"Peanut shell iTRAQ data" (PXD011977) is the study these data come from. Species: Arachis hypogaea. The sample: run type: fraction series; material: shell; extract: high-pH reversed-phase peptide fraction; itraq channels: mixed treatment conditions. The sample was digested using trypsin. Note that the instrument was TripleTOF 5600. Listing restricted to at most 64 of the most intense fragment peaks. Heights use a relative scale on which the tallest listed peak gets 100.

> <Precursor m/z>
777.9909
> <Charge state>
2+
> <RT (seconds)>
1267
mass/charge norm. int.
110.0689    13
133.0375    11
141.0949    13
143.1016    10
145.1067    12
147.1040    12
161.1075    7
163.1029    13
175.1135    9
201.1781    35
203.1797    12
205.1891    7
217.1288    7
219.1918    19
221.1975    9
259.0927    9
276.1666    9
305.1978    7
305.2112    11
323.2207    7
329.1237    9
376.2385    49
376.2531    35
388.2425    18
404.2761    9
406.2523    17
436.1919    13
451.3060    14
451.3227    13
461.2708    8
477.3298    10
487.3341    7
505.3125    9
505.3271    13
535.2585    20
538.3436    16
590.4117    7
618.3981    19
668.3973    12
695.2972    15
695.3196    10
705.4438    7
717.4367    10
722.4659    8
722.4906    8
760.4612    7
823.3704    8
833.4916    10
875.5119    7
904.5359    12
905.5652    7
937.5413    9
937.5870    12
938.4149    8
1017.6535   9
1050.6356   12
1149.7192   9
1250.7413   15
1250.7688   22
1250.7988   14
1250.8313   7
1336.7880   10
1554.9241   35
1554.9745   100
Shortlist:
1. [iTRAQ8plex]-TVISQALSK[iTRAQ8plex] (high, 90%)
Mods: an iTRAQ 8-plex tag on the N-terminus and an iTRAQ 8-plex tag on K9
Molecular formula: C55[13C]14H123N17[15N]2O20
Monoisotopic mass: 1553.9602 Da
Precursor mass error: +4.5 ppm
Explained intensity: 19%
Bonds covered: 8 of 8
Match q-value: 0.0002
Neutral mass: 1553.967 Da
Order not shown by the fragments: none
Peaks accounted for:
mz,ion
305.2112,whole tag
406.2523,b1
451.3227,y1
477.3298,a2
505.3271,b2
538.3436,y2
590.4117,a3
618.3981,b3
705.4438,b4
722.4659,y4
833.4916,b5
904.5359,b6
937.5413,y6
1050.6356,y7
1149.7192,y8